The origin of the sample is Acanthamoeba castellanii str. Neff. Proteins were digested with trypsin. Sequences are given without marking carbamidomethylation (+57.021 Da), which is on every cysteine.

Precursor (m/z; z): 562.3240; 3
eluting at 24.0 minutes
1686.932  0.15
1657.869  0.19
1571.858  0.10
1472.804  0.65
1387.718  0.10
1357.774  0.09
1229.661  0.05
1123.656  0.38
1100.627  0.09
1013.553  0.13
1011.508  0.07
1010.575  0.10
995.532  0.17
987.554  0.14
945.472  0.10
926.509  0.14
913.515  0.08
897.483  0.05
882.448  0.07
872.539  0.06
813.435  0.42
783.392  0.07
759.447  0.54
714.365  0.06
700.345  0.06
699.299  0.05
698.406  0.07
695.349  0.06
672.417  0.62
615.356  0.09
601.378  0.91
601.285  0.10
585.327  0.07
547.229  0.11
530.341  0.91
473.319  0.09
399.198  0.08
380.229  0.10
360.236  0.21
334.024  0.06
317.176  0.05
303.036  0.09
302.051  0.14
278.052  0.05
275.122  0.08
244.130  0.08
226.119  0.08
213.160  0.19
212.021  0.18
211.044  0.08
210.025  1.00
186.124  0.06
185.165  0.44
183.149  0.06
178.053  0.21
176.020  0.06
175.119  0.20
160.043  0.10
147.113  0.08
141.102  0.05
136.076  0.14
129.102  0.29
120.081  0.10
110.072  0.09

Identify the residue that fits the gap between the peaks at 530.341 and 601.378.
They sit 71.037 apart, and that matches alanine (A) (residue mass 71.037).

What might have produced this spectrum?
LVDKELDLSAAGLGKR (prob. 0.99)

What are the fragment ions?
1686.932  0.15 ?
1657.869  0.19 ?
1571.858  0.10 y15
1472.804  0.65 y14
1387.718  0.10 ?
1357.774  0.09 y13
1229.661  0.05 y12
1123.656  0.38 ?
1100.627  0.09 y11
1013.553  0.13 b9
1011.508  0.07 ?
1010.575  0.10 ?
995.532  0.17 b9-H2O
987.554  0.14 y10
945.472  0.10 ?
926.509  0.14 b8
913.515  0.08 ?
897.483  0.05 ?
882.448  0.07 ?
872.539  0.06 y9
813.435  0.42 b7
783.392  0.07 ?
759.447  0.54 y8
714.365  0.06 ?
700.345  0.06 ?
699.299  0.05 ?
698.406  0.07 b6
695.349  0.06 ?
672.417  0.62 y7
615.356  0.09 y12++
601.378  0.91 y6
601.285  0.10 ?
585.327  0.07 b5
547.229  0.11 ?
530.341  0.91 y5
473.319  0.09 y4
399.198  0.08 ?
380.229  0.10 y8++
360.236  0.21 y3
334.024  0.06 ?
317.176  0.05 ?
303.036  0.09 ?
302.051  0.14 ?
278.052  0.05 ?
275.122  0.08 ?
244.130  0.08 int. DK
226.119  0.08 ?
213.160  0.19 b2
212.021  0.18 ?
211.044  0.08 ?
210.025  1.00 ?
186.124  0.06 int. GK
185.165  0.44 a2
183.149  0.06 ?
178.053  0.21 ?
176.020  0.06 ?
175.119  0.20 y1
160.043  0.10 ?
147.113  0.08 ?
141.102  0.05 ?
136.076  0.14 ?
129.102  0.29 ?
120.081  0.10 ?
110.072  0.09 ?

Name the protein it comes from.
Peroxiredoxin2F, mitochondrial, putative (ACA1_043600, L8GUR3), residues 136 to 151.

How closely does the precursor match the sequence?
Expected m/z 562.3246; deviation -1.0 ppm.

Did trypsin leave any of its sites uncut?
Count: 2. Location: after K4 and K15.

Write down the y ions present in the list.
y1, y3, y4, y5, y6, y7, y8, y9, y10, y11, y12, y13, y14 and y15.